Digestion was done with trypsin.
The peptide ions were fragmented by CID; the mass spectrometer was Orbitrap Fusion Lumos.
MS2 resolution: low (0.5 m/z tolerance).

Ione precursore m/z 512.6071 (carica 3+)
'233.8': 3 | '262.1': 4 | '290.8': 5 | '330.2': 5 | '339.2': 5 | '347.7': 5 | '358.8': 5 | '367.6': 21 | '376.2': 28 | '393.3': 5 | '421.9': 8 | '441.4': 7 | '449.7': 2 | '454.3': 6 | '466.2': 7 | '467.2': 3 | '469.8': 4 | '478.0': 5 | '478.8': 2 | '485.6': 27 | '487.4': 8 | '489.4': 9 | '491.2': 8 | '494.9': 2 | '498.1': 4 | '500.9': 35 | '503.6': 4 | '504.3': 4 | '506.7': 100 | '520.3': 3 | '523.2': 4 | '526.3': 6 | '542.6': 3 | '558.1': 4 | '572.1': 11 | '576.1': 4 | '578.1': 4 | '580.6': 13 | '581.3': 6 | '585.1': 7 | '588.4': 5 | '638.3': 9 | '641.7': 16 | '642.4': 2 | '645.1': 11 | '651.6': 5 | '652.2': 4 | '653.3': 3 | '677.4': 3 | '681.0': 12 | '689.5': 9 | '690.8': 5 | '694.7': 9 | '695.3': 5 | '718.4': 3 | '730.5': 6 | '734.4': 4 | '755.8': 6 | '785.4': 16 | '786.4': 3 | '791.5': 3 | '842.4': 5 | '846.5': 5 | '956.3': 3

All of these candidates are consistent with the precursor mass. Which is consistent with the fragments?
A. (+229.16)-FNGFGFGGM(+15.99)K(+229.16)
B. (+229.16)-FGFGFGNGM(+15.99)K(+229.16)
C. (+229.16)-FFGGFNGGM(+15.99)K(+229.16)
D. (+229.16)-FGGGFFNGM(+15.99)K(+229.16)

Selected: B, (+229.16)-FGFGFGNGM(+15.99)K(+229.16). Matched b and y ions: 9 for A, 14 for B, 12 for C and 12 for D.

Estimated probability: 0.99
Marked peaks: 376.2 (y1) | 523.2 (y2) | 449.7 (y6++) | 638.3 (b4) | 785.4 (b5) | 842.4 (b6) | 421.9 (b6++) | 677.4 (y4-NH3) | 580.6 (y9++ or b9++) | 506.7 (parent-H2O+++) | 786.4 (b5 M+1)